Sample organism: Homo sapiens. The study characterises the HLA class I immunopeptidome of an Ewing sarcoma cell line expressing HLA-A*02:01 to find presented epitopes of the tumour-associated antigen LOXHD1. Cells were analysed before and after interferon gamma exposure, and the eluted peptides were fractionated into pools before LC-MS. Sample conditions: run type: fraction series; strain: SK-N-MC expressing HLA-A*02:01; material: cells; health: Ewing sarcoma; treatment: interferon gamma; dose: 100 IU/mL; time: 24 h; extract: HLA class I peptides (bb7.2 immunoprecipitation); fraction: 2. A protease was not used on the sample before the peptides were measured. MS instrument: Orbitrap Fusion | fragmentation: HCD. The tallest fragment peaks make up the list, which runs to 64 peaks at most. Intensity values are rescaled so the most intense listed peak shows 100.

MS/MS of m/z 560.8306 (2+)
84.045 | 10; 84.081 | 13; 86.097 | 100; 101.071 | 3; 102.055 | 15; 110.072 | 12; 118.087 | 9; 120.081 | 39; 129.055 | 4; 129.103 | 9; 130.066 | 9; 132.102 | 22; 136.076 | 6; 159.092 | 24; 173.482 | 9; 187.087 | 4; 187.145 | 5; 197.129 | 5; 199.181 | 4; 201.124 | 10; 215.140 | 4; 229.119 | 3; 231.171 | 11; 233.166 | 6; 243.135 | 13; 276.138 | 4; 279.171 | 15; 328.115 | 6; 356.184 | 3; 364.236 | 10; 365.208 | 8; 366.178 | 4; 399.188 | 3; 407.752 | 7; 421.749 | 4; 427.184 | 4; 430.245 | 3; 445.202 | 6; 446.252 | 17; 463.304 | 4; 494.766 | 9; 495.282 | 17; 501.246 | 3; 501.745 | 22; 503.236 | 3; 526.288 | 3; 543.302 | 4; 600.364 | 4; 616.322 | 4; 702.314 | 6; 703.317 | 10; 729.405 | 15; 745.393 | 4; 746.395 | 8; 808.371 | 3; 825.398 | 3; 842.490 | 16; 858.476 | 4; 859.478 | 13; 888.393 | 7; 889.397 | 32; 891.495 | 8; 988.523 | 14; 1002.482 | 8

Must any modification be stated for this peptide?
No.

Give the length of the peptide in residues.
It has 9 residues.

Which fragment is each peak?
84.045 = immonium E-H2O; 86.097 = immonium L/I; 102.055 = immonium E; 110.072 = immonium H; 120.081 = immonium F; 132.102 = y1; 199.181 = a2; 215.140 = int(EI-CO); 243.135 = int(EI); 279.171 = y2; 364.236 = b3; 365.208 = b6(2+); 366.178 = int(VHE); 421.749 = b7(2+); 463.304 = b4; 495.282 = b8(2+); 503.236 = int(HVHE); 600.364 = b5; 729.405 = b6; 842.490 = b7

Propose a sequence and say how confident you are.
LLHVHEIFL
Conf.: 99%

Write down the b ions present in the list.
b3, b4, b5, b6, b7 and b8.

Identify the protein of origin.
Protein PHTF2 (PHTF2, Q8N3S3), residues 654 to 662.